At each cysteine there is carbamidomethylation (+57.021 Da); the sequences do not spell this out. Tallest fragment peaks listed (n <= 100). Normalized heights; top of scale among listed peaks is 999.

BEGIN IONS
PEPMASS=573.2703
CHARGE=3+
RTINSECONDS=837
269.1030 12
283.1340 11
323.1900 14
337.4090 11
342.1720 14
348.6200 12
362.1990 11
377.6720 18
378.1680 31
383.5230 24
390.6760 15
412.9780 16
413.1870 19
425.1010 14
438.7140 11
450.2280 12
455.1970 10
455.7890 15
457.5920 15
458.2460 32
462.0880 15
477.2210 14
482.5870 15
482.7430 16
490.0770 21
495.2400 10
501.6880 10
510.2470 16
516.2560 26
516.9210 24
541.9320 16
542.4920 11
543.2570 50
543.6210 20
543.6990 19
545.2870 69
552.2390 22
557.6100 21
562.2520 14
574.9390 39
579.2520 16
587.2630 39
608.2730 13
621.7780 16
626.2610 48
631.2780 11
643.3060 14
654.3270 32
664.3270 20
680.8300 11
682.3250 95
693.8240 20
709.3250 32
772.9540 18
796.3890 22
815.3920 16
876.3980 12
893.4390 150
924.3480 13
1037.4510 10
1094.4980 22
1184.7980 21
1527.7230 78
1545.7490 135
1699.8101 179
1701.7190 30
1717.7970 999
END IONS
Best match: GDKGHMQAPNHSPWR [0.99]
Mods: none | Calculated mass: 1716.7903 Da | Cleavages seen: 10 of 14 | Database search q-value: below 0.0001 | Protein match: Candidate alpha-glucosidase Glycoside hydrolase family 97 (Fjoh_1400, A5FK37) | Neutral mass: 1716.789 Da
Labelled peaks: 1717.7970: p | 893.4390: y7 | 1545.7490: y13 | 1527.7230: y13-H2O | 545.2870: y4 | 626.2610: b6 | 587.2630: b11^2 | 709.3250: y12^2 | 458.2460: y3 | 796.3890: y6 | 664.3270: y5-H2O | 413.1870: b8^2 | 377.6720: b7^2 | 621.7780: b12-H2O^2 | 482.7430: y8^2 | 477.2210: b5-H2O | 608.2730: b6-H2O | 876.3980: y7-NH3 | 680.8300: y11^2 | 438.7140: y7-NH3^2 | 495.2400: b5

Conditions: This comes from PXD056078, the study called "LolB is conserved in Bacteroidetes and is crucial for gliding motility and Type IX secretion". The sample was prepared from Flavobacterium johnsoniae. The sample was digested using trypsin. These spectra were measured on timsTOF Pro.